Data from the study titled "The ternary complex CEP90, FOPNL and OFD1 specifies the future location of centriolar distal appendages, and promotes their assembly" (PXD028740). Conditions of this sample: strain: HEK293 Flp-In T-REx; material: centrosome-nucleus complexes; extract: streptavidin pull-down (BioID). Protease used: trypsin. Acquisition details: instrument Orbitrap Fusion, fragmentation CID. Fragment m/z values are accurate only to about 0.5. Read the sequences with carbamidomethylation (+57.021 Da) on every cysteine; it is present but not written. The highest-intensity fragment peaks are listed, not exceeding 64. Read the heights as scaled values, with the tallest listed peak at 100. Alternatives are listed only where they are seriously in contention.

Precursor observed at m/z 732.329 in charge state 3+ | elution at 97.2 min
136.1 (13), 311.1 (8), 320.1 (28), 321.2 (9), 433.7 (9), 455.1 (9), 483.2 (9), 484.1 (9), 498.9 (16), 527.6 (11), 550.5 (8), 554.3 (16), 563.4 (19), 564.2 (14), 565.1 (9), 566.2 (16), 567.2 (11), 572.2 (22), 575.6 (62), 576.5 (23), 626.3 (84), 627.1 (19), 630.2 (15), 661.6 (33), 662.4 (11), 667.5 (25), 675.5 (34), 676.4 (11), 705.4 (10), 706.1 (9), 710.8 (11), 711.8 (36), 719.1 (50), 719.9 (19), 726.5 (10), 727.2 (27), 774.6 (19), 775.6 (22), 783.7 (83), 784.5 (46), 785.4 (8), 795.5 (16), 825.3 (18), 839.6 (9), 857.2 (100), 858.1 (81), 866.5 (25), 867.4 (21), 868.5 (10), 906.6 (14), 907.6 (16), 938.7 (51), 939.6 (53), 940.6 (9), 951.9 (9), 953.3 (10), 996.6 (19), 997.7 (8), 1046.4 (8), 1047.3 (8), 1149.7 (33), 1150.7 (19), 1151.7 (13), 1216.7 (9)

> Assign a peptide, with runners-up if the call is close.
DGFYM(ox)EDGDPSVAQLLHER
Posterior probability: 0.99

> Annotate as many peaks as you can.
136.1 (immonium Y); 320.1 (b3); 483.2 (b4); 554.3 (y4); 563.4 (b10-H2O²⁺); 572.2 (b10²⁺); 575.6 (y10²⁺); 626.3 (y16³⁺); 630.2 (b5); 661.6 (y12²⁺); 667.5 (y5); 719.1 (y13²⁺); 726.5 (precursor-H2O³⁺); 783.7 (y14²⁺); 795.5 (y6); 857.2 (y15²⁺); 866.5 (y7); 938.7 (y16²⁺); 1046.4 (b9); 1149.7 (y10); 1150.7 (y10 13C)

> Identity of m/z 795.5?
For m/z 795.5, the assignment is y6: the last 6 residues (QLLHER), charge 1+.

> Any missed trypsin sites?
It has none.

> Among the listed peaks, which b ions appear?
b3, b4, b5, b9 and b10.